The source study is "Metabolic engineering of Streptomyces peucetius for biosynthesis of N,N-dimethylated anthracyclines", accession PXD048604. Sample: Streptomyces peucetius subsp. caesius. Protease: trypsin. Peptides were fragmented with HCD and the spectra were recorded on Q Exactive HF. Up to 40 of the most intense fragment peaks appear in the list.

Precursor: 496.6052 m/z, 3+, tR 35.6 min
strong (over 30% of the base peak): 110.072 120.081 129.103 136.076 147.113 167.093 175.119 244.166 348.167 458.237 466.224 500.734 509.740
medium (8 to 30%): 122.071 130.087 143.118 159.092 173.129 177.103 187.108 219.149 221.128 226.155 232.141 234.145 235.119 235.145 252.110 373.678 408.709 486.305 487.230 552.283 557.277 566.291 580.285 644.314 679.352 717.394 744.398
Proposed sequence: H[+57.0215]GTLNVHDSLLPK
How sure: tentative, 50%
Other contenders: [+57.0215]-HGTLNVHDSLLPK, speculative, 20%
The fragments leave the site open.
Fragment matches (best match):
110.07 → imm(H)
129.10 → y1-H2O
130.09 → y1-NH3
147.11 → y1
167.09 → a1
226.16 → y2-H2O
244.17 → y2
252.11 → b2
408.71 → b7²⁺
466.22 → b8²⁺
500.73 → b9-H2O²⁺
509.74 → b9²⁺
557.28 → b10-H2O²⁺
580.29 → b5
679.35 → b6
744.40 → parent²⁺